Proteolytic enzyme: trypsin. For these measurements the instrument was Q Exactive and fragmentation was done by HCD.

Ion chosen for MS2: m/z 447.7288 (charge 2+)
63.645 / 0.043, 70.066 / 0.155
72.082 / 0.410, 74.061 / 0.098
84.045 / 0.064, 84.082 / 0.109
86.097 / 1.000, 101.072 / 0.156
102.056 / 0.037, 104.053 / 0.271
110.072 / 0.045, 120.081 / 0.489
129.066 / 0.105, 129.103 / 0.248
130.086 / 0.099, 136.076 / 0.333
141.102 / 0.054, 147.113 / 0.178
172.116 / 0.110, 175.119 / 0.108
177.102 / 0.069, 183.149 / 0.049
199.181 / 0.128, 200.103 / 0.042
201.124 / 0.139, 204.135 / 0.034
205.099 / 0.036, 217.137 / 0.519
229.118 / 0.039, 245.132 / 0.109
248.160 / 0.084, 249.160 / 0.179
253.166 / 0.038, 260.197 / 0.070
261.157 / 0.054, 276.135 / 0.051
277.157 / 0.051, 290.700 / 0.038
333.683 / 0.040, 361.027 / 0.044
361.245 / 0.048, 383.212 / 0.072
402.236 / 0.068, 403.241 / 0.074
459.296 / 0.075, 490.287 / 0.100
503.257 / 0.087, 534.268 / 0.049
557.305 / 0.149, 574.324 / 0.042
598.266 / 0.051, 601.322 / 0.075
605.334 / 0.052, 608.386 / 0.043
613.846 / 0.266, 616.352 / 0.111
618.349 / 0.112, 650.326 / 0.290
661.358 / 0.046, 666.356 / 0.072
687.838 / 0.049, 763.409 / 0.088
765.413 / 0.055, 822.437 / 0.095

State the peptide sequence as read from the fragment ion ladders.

The precursor's neutral mass is 893.443 Da, given m/z 447.7288 and charge 2+.

y series, C-terminal end first, starting from the mass of water plus a proton (19.018):
y1 147.113: +128.095 = K
y2 261.157: +114.044 = N
y4 503.257: +242.100 = a gap, perhaps N + Q
y5 650.326: +147.069 = F
y6 763.409: +113.083 = L/I
Interval from the last y ion to the full peptide (MH+): 131.04 = M

The steps fix MLF[242.100]NK, where a mass stands for residues that they leave open. Read L as L or I.

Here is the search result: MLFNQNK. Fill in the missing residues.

242.100: NQ, 242.102 by calculation
Peptide mass: 893.443 Da (calculated).

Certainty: high
Labelled peaks: {"imm L/I": 86.097, "a2": 217.137, "imm F": 120.081, "y5": 650.326, "imm M": 104.053, "y1-H2O": 129.103, "y1": 147.113, "imm Q": 101.072, "imm K-NH3": 84.082, "b2": 245.132, "y1-NH3": 130.086, "y6": 763.409, "y4": 503.257, "imm Q-NH3": 84.045, "y2": 261.157}